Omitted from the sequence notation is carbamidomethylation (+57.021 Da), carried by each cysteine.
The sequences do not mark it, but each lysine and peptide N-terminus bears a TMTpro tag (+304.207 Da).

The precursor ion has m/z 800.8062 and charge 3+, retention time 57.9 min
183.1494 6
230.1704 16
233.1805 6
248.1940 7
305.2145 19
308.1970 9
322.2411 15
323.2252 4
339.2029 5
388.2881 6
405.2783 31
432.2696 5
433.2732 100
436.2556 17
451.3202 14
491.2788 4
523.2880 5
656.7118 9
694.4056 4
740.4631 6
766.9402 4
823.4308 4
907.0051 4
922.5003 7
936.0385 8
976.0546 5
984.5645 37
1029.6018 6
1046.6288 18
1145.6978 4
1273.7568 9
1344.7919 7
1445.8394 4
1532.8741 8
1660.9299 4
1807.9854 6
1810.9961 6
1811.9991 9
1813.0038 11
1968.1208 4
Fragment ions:
451.3202 → y1+ +K
694.4056 → y3+ +NE
1046.6288 → y6+ +PVR
1145.6978 → y7+ +V
1273.7568 → y9+ +GA
1344.7919 → y10+ +A
1445.8394 → y11+ +T
1532.8741 → y12+ +S
766.9402 → y12++
1660.9299 → y13+ +Q
936.0385 → y15++ +PI
1968.1208 → y16+ +P
984.5645 → y16++
656.7118 → y16+++
433.2732 → b1+ +Q
740.4631 → b4+ +PPI
1029.6018 → y6-NH3+
976.0546 → y16-NH3++
405.2783 → a1+
308.1970 → int(PPI)
339.2029 → int(PIQ)
436.2556 → int(PPIQ)
523.2880 → int(PPIQS)
305.2145 → whole tag
Best match: QPPIQSTAGAVPVRNEK (90%)
PTMs: only the fixed ones
Elemental formula: C93[13C]14H180N26[15N]4O31
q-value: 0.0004
Protein match: Microfibrillar-associated protein 1A (Mfap1a, C0HKD8)
Protein's organism: Mus musculus

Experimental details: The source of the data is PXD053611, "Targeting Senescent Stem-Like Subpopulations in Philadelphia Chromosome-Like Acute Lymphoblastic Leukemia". Sample source (organism): Mus musculus. The sample: run type: fraction series; material: leukemia cells from xenograft; health: CRLF2-rearranged Ph-like B-cell acute lymphoblastic leukemia; treatment: ruxolitinib in vivo; extract: TiO2 phosphopeptide enrichment; mixed channels: ruxolitinib 0, 3, 7, 28, 56 days in two xenograft models; fraction: 17. Peptides were produced with trypsin as the protease. Mass spectrometer Q Exactive HF, fragmentation HCD.